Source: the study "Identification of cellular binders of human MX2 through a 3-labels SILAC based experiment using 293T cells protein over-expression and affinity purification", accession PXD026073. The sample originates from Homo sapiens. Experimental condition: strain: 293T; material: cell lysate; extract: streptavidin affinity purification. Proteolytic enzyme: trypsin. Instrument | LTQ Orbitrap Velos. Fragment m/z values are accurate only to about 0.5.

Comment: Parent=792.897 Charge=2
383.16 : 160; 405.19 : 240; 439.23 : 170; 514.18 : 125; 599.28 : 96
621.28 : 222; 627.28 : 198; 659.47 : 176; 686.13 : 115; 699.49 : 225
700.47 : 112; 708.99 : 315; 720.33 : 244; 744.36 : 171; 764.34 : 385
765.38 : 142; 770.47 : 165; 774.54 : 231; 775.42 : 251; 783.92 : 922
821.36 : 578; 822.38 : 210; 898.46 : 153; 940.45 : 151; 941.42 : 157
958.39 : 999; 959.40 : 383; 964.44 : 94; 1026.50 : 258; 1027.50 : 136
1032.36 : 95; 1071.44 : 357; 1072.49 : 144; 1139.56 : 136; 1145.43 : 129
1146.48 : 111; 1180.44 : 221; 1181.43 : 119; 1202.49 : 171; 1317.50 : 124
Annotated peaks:
405.19,y3
621.28,y5
720.33,y6
821.36,y7
958.39,y8
1071.44,y9
1202.49,y10
1317.50,y11
659.47,y11^2
708.99,y12^2
744.36,y13^2
383.16,b4
514.18,b5
627.28,b6
764.34,b7
964.44,b9
1180.44,b11
940.45,y8-H2O
941.42,y8-NH3
599.28,a6
783.92,precursor-H2O^2
765.38,b7 iso1
822.38,y7 iso1
959.40,y8 iso1
1072.49,y9 iso1
1181.43,b11 iso1
Potential peptides: {"PAVDMLHTVTDMVR": 0.99}
Mods: none
Chemical formula: C67H113N19O21S2
Explained intensity: 76%
Bonds covered: 10 of 13
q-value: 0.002
From protein: Interferon-induced GTP-binding protein Mx1 (MX1, P20591)
Protein positions: 468-481